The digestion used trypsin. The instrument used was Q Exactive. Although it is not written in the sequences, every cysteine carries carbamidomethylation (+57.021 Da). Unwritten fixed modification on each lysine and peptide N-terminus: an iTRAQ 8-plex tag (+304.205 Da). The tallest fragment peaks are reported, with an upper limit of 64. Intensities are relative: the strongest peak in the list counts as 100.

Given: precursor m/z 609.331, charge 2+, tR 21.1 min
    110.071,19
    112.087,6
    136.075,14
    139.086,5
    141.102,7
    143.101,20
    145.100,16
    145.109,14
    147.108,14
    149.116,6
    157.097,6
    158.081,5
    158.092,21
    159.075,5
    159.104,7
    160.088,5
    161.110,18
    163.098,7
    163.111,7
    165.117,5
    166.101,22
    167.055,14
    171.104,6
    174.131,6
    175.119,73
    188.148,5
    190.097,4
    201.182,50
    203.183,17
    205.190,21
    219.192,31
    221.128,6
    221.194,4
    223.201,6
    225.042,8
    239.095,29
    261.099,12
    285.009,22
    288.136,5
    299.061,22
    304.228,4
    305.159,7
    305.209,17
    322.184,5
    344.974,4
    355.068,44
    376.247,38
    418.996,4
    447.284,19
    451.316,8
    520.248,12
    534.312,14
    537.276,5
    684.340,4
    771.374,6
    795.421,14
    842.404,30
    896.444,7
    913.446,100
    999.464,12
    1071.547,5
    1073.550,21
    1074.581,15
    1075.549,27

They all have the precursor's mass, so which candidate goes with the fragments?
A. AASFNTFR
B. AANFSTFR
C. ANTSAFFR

Candidate A. Matched b and y ions: 10 for A, 7 for B and 4 for C.

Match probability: 0.99
Peak identities: 112.09 = immonium R-NH3 | 158.09 = y1-NH3 | 175.12 = y1 | 305.16 = y2-NH3 | 305.21 = cleaved tag | 322.18 = y2 | 376.25 = b1 | 447.28 = b2 | 520.25 = y4-NH3 | 534.31 = b3 | 537.28 = y4 | 684.34 = y5 | 771.37 = y6 | 795.42 = b5 | 842.40 = y7